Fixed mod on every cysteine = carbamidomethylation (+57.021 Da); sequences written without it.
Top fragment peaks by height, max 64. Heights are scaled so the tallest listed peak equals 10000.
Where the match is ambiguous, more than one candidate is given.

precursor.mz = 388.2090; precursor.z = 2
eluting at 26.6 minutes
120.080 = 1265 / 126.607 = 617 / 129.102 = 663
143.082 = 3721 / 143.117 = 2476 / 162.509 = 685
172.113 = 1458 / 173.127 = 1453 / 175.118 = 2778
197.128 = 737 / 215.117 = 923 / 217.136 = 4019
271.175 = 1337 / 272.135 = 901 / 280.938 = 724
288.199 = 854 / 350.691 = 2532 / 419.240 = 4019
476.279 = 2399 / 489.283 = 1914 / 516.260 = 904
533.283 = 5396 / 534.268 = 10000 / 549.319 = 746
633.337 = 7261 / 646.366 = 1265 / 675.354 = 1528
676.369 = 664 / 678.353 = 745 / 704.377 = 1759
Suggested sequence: AAVDMLR - 99%
Molecular formula: C32H58N10O10S
Monoisotopic mass: 774.4058 Da
Mass error: -3.0 ppm
Intensity explained: 50%
Protein match: Isocitrate dehydrogenase [NAD] subunit, mitochondrial (idhg-1, Q20049)
Taxon: Caenorhabditis elegans
Fragment matches: {"143.08": "b(2)", "175.12": "y(1)", "271.18": "y(2)-NH3", "288.20": "y(2)", "419.24": "y(3)", "516.26": "y(4)-H2O", "534.27": "y(4)", "633.34": "y(5)", "704.38": "y(6)"}

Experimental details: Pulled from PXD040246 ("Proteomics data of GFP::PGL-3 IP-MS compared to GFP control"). The sample was taken from Caenorhabditis elegans. Sample conditions: material: embryos; treatment: heat stress (26 °C); extract: GFP-Trap immunoprecipitation. The peptides come from proteins digested with trypsin. The instrument was Orbitrap Exploris 480, and the fragmentation method was HCD.